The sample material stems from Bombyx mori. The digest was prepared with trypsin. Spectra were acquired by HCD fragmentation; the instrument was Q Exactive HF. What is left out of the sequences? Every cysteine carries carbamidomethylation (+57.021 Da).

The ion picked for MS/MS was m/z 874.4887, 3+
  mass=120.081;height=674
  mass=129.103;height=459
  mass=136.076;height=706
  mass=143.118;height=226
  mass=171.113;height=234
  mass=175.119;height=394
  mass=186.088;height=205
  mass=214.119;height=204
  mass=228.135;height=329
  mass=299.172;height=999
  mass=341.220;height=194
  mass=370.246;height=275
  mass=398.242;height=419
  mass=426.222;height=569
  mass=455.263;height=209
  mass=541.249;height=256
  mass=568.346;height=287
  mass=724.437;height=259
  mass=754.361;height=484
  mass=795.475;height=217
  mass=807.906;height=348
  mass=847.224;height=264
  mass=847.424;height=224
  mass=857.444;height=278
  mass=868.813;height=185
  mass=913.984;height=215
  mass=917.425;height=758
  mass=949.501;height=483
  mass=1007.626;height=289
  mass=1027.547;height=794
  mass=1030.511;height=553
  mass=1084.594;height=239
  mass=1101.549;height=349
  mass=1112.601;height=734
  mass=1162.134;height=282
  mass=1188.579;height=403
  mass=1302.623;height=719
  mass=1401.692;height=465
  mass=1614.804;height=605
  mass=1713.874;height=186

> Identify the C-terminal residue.
Arginine (R)

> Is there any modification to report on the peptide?
No reportable modification.

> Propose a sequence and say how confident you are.
IGQVGLGVALVGGVVNSALYNVDGGHR
Probability: 99%

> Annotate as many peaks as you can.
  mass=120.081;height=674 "?"
  mass=129.103;height=459 "?"
  mass=136.076;height=706 "imm. Y"
  mass=143.118;height=226 "a2"
  mass=171.113;height=234 "b2"
  mass=175.119;height=394 "y1"
  mass=186.088;height=205 "int GQ"
  mass=214.119;height=204 "int VN"
  mass=228.135;height=329 "int QV"
  mass=299.172;height=999 "b3"
  mass=341.220;height=194 "int LGVA"
  mass=370.246;height=275 "a4"
  mass=398.242;height=419 "b4"
  mass=426.222;height=569 "y4"
  mass=455.263;height=209 "b5"
  mass=541.249;height=256 "y5"
  mass=568.346;height=287 "b6"
  mass=724.437;height=259 "b8"
  mass=754.361;height=484 "y7"
  mass=795.475;height=217 "b9"
  mass=807.906;height=348 "y16 2+"
  mass=847.224;height=264 "?"
  mass=847.424;height=224 "?"
  mass=857.444;height=278 "y17 2+"
  mass=868.813;height=185 "?"
  mass=913.984;height=215 "y18 2+"
  mass=917.425;height=758 "y8"
  mass=949.501;height=483 "y19 2+"
  mass=1007.626;height=289 "b11"
  mass=1027.547;height=794 "y21 2+"
  mass=1030.511;height=553 "y9"
  mass=1084.594;height=239 "?"
  mass=1101.549;height=349 "y10"
  mass=1112.601;height=734 "y23 2+"
  mass=1162.134;height=282 "y24 2+"
  mass=1188.579;height=403 "y11"
  mass=1302.623;height=719 "y12"
  mass=1401.692;height=465 "y13"
  mass=1614.804;height=605 "y16"
  mass=1713.874;height=186 "y17"